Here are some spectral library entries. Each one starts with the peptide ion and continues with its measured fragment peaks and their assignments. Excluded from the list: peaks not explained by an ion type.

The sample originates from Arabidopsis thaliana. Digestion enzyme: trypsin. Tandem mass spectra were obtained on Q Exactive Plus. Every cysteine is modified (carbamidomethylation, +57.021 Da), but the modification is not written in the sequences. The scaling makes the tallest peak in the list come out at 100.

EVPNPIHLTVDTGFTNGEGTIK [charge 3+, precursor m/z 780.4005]
102.055 | 11 a1; 110.071 | 14 immonium H; 120.080 | 62 immonium F; 129.101 | 42 y1-H2O; 130.086 | 15 y1-NH3
147.111 | 28 y1; 201.121 | 100 a2; 211.105 | 9 b2-H2O; 229.117 | 19 b2; 418.264 | 11 y4
422.238 | 8 int(PNPI); 559.300 | 25 int(PNPIH); 604.331 | 18 y6; 718.377 | 22 y7; 819.404 | 34 y8
950.484 | 11 y18^2; 966.492 | 15 y9; 1023.507 | 23 y10; 1047.531 | 8 y20-NH3^2; 1056.038 | 18 y20^2
1124.570 | 11 y11; 1239.583 | 12 y12
Estimated confidence: 99%

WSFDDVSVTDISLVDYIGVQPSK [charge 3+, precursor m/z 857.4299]
101.071 | 12 immonium Q; 120.080 | 76 immonium F; 129.103 | 40 y1-H2O; 130.086 | 15 y1-NH3; 136.076 | 100 immonium Y
143.118 | 10 int(IG-CO); 147.112 | 33 y1; 159.092 | 38 immonium W; 171.112 | 10 int(IG); 173.127 | 20 int(VT-CO)
183.112 | 14 int(VT-H2O); 185.093 | 10 int(PS); 185.164 | 12 int(LV-CO); 187.108 | 14 int(VS); 200.138 | 9 int(VQ-CO)
201.122 | 48 int(VT); 213.160 | 14 int(LV); 215.101 | 9 int(DV); 217.081 | 20 int(TD); 226.118 | 10 int(QP)
228.135 | 11 int(VQ); 229.118 | 16 int(DI); 234.144 | 13 y2; 274.120 | 13 b2; 285.153 | 10 int(GVQ)
313.186 | 15 y3-H2O; 331.199 | 99 y3; 403.179 | 13 b3-H2O; 441.240 | 19 y4-H2O; 442.225 | 31 y4-NH3
459.252 | 15 y4; 558.323 | 12 y5; 615.349 | 78 y6; 728.424 | 34 y7; 750.312 | 21 b6
819.340 | 15 b7-H2O; 891.510 | 25 y8; 1006.519 | 49 y9; 1105.575 | 32 y10; 1152.478 | 18 b10
1305.708 | 10 y12; 1334.598 | 12 b12-H2O
Estimated confidence: 99%